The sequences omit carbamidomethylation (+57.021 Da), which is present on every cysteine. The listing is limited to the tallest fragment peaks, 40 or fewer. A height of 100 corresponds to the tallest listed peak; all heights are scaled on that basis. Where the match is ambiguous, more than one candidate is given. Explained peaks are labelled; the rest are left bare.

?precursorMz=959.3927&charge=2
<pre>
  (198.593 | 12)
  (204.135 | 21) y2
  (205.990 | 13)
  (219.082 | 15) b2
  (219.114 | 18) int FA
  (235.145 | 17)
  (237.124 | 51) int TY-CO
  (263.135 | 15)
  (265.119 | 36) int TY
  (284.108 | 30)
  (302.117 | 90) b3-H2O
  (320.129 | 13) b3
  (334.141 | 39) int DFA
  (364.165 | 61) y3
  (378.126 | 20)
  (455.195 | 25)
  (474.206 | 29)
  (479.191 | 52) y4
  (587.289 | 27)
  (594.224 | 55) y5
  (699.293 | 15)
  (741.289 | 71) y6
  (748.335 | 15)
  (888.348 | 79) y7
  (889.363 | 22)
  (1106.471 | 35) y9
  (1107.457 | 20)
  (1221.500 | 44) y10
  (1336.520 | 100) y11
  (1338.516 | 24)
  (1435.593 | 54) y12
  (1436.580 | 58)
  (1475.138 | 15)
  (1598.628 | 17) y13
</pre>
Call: MSTYVDDFAFFDDCGK, confident, 99%
PTMs: only the fixed ones
Elemental formula: C85H116N18O29S2
Calculated monoisotopic mass: 1916.7597 Da
Share of listed intensity explained: 70%
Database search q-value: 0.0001
Measured neutral mass: 1916.771 Da

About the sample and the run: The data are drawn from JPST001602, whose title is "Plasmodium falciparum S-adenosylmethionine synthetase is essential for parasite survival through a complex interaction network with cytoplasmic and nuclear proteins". Conditions of this sample: organism: Plasmodium falciparum; strain: NF54; extract: streptavidin pull-down of biotinylated proteins; method: nanoLC-MS/MS Orbitrap Exploris 480 DDA positive mode. Digestion was done with trypsin. Acquired with HCD fragmentation.